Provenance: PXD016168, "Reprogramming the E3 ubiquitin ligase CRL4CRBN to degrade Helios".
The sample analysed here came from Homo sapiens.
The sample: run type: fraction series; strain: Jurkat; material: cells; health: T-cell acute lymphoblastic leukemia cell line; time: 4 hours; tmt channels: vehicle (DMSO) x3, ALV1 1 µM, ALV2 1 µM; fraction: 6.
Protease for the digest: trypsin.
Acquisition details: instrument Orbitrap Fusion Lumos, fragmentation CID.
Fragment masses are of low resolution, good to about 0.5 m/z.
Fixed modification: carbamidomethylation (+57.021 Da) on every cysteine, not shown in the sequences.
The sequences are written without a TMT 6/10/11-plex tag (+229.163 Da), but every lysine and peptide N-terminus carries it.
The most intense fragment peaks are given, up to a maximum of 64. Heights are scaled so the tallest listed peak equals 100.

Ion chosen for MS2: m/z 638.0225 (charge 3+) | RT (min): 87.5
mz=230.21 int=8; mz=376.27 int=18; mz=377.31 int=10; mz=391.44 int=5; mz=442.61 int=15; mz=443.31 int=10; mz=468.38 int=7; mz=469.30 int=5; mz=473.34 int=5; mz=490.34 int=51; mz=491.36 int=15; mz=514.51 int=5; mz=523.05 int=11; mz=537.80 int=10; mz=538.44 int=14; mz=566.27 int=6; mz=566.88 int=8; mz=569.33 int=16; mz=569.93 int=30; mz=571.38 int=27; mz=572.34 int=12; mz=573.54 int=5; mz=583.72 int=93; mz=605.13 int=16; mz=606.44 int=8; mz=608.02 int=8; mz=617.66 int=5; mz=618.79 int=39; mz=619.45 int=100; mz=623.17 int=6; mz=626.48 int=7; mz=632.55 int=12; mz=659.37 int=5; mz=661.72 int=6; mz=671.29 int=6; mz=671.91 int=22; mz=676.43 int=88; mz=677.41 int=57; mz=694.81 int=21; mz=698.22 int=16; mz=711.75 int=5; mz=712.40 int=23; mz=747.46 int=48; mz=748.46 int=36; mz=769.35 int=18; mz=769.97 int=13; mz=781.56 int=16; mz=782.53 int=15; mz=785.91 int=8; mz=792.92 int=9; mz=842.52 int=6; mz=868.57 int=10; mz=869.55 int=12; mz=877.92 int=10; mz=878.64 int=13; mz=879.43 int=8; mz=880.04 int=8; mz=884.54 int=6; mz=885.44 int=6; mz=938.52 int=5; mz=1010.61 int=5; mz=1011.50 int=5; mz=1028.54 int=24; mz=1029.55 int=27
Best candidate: LVEPISCHAWNK [firm]
Explained intensity: 44%; Residues the ladder does not order: L1-E3, P4-I5
Peak annotations:
376.27,y1
473.34,y2-NH3
490.34,y2
491.36,y2 13C
523.05,y6²⁺
566.27,y7²⁺
571.38,b3
572.34,b3 13C
583.72,b8²⁺
618.79,b9²⁺
659.37,y3-NH3
671.29,y9²⁺
676.43,y3
747.46,y4
769.35,b11²⁺
781.56,b5
868.57,b6
884.54,y5
1010.61,b7-H2O
1028.54,b7